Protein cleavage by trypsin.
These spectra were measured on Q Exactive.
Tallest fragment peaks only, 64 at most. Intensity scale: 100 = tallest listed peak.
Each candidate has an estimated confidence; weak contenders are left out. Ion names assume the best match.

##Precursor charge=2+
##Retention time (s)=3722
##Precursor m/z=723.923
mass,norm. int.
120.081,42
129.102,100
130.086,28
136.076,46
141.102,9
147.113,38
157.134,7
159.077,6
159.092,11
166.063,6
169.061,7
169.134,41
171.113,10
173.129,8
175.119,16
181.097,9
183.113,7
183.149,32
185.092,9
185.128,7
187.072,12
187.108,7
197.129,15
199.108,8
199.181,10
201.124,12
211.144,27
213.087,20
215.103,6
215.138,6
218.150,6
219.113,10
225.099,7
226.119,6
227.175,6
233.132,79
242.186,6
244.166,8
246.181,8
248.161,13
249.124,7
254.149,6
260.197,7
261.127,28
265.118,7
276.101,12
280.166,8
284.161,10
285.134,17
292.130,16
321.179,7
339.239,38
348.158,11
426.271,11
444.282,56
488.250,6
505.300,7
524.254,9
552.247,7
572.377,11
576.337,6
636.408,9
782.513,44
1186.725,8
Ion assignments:
147.113	y1 +K
246.181	y2 +V
444.282	y4 +PT
572.377	y5 +K
782.513	y7 +PL
1186.725	y11
261.127	b2 +M[Oxidation]I
348.158	b3 +S
552.247	b5 +GF
129.102	y1-H2O
130.086	y1-NH3
426.271	y4-H2O
197.129	b2-CH4SO
284.161	b3-CH4SO
488.250	b5-CH4SO
233.132	a2
524.254	a5
292.130	internal SGF
339.239	internal PLK
636.408	internal PLKPTV
120.081	imm. F
Putative peptide: M[Oxidation]ISGFIPLKPTVK, probability 99%
Modifications: oxidation on M1 | Molecular formula: C68H115N15O17S | Theoretical neutral mass: 1445.8316 Da | Explained intensity: 54% | Precursor neutral mass: 1445.831 Da